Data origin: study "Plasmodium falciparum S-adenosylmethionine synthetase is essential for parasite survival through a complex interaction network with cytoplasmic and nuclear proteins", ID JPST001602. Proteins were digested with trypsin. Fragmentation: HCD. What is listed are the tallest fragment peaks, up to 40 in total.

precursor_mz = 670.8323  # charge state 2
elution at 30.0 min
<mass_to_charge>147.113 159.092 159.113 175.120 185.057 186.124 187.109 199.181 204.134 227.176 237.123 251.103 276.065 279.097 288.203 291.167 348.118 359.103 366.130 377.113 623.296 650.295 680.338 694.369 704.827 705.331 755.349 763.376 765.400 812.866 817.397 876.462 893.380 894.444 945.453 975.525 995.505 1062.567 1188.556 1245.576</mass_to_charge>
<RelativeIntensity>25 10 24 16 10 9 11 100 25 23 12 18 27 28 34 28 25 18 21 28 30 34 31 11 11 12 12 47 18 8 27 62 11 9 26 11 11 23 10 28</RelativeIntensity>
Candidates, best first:
1. YDSVLLC(cam)SDLR (almost certain)
Chemical formula: C57H93N15O20S | Theoretical neutral mass: 1339.6442 Da | Precursor mass error: +4.4 ppm | Matched intensity: 34% | Cleavages seen: 7 of 10 | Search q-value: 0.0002
Peak annotations:
876.462,y7
763.376,y6
650.295,y5
288.203,y2
279.097,b2
348.118,b3-18
1062.567,y9
366.130,b3
251.103,a2
175.120,y1
975.525,y8
Likely also present: IIC(cam)DTYGGWGAHGGGAFSGK (3+), giving y1 147.113, y2 204.134, b2 227.176, y3 291.167, y8 680.338, y9 817.397, y11 945.453, y13 1188.556, y14 1245.576